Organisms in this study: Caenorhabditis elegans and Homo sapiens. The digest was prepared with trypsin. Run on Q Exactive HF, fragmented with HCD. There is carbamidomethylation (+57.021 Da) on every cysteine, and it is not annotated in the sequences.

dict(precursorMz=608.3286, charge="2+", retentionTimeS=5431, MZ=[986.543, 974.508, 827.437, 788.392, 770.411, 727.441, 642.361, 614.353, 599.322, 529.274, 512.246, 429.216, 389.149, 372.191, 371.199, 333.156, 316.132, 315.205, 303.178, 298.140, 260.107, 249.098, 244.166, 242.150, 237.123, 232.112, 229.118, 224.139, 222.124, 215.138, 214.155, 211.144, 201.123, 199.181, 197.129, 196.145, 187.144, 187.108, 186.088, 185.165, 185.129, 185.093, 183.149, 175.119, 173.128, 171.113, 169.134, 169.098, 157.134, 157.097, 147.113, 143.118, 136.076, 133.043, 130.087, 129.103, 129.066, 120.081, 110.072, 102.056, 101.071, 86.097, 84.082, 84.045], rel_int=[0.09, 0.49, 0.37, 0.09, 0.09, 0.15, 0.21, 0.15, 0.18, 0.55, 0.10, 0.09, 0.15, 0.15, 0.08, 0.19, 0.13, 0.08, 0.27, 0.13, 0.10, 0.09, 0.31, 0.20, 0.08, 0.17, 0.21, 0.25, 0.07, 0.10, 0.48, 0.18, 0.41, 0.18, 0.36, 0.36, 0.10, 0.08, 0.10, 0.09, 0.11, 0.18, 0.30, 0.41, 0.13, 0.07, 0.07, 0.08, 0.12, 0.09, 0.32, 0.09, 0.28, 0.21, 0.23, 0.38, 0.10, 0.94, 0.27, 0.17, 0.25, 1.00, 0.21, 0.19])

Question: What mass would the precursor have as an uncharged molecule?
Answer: The calculation (m/z − 1.00728) × 2 returns 1214.643 Da.

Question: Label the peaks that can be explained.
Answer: 175.119 -> y1 +R; 303.178 -> y2 +Q; 529.274 -> y4 +PE; 642.361 -> y5 +L; 770.411 -> y6 +Q; 827.437 -> y7 +G; 974.508 -> y8 +F; 242.150 -> b2 +QL; 512.246 -> y4-NH3; 224.139 -> b2-H2O; 372.191 -> b3-NH3; 429.216 -> b4-NH3; 101.071 -> a1; 214.155 -> a2; 599.322 -> p-H2O²⁺; 183.149 -> internal LP-CO; 186.088 -> internal GQ; 211.144 -> internal LP; 333.156 -> internal FGQ; 84.045 -> imm(E-H2O); 86.097 -> imm(L/I); 102.056 -> imm(E); 120.081 -> imm(F)

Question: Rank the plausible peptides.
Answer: QLFGQLPEQR (prob. 99%)